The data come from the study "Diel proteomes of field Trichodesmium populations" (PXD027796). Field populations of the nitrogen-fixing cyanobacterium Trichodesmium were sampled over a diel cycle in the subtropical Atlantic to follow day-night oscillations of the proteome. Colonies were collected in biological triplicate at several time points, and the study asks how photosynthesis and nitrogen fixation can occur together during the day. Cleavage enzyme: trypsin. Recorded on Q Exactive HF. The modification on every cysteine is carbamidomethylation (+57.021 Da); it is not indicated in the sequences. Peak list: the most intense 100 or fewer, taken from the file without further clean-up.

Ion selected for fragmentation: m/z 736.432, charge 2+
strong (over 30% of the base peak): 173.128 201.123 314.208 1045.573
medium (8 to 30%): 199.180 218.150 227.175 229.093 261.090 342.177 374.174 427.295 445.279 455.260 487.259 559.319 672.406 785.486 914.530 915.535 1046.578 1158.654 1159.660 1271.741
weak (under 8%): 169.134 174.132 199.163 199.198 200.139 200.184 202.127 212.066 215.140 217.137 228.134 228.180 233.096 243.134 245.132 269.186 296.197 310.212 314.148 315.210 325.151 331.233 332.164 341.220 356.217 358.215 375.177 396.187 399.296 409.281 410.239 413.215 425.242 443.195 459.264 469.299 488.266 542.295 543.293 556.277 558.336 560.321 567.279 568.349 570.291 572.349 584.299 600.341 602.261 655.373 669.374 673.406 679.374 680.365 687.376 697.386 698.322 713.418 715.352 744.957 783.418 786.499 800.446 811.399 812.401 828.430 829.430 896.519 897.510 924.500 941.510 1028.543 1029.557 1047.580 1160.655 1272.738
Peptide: TVIIMELINNIAK
Conf.: leaning, 65%
Could also be: TVLIMELINNIAK (doubtful, 35%)
Peak assignments (best match):
201.12,b2
173.13,a2
314.21,b3
1045.57,y9
559.32,y5
1158.65,y10
199.18,internal-II-CO
374.17,internal-IME
672.41,y6
914.53,y8
785.49,y7
1046.58,y9 13C
342.18,internal-INN
227.18,internal-II
915.54,y8 13C
261.09,internal-ME
487.26,internal-IIME
1159.66,y10 13C
445.28,y4
218.15,y2
1271.74,y11
229.09,internal-NN
455.26,internal-LINN
427.30,b4
560.32,y5 13C
315.21,b3 13C
217.14,internal-IM-CO
202.13,b2 13C
174.13,a2 13C
673.41,y6 13C
542.30,y5-NH3
1272.74,y11 13C
228.13,internal-IN
331.23,y3
296.20,b3-H2O
1047.58,y9 13C2
399.30,a4
1160.66,y10 13C2
413.22,internal-NNIA
245.13,internal-IM
1028.54,y9-NH3
896.52,y8-H2O
233.10,internal-ME-CO
200.14,y2-H2O
243.13,internal-EL
488.27,internal-IIME 13C
200.18,internal-II-CO 13C
375.18,internal-IME 13C
897.51,y8-NH3
687.38,b6
356.22,internal-ELI
341.22,internal-LIN
215.14,internal-EL-CO
558.34,b5
655.37,y6-NH3
228.18,internal-II 13C
409.28,b4-H2O
358.22,internal-IIM